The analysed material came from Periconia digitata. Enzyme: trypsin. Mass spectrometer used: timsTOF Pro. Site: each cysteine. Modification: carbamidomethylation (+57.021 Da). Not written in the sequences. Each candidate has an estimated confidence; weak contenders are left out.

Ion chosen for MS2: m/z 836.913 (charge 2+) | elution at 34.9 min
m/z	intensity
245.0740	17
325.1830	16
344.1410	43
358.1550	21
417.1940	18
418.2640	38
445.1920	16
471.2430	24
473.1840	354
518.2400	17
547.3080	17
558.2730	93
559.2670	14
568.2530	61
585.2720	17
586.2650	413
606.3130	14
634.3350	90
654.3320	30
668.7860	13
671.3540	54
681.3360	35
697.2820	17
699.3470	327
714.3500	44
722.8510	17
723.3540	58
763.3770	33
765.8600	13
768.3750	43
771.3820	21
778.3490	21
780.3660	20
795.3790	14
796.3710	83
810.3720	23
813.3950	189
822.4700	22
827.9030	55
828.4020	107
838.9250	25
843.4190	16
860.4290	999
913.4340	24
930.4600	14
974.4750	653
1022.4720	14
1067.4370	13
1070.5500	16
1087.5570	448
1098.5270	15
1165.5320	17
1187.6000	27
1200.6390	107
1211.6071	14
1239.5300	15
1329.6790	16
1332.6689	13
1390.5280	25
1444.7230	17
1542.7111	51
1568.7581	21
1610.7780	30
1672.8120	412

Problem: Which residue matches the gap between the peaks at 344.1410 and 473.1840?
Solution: Gap 129.0430: glutamate (E), residue mass 129.0426.

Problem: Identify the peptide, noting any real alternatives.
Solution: DLDEILNPESESAIK (prob. 99%)

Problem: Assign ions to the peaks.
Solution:
245.0740: internal-DE
325.1830: internal-LNP
344.1410: b3
358.1550: internal-LDE
418.2640: y4
445.1920: a4
471.2430: internal-LDEI
473.1840: b4
547.3080: y5
558.2730: a5
568.2530: b5-H2O
586.2650: b5
634.3350: y6
671.3540: a6
681.3360: b6-H2O
699.3470: b6
714.3500: y13-NH3 2+
722.8510: y13 2+
763.3770: y7
795.3790: b7-H2O
796.3710: b7-NH3
813.3950: b7
827.9030: p-H2O 2+
828.4020: p-NH3 2+
843.4190: y8-NH3
860.4290: y8
974.4750: y9
1022.4720: b9-NH3
1070.5500: y10-NH3
1087.5570: y10
1200.6390: y11
1329.6790: y12
1444.7230: y13
1672.8120: p

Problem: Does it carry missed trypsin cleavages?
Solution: No missed sites.

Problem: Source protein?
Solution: Glucosidase 2 subunit beta (PDIGIT_LOCUS13337, A0A9W4USI1), residues 357 to 371.

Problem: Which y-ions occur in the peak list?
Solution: y4, y5, y6, y7, y8, y9, y10, y11, y12 and y13.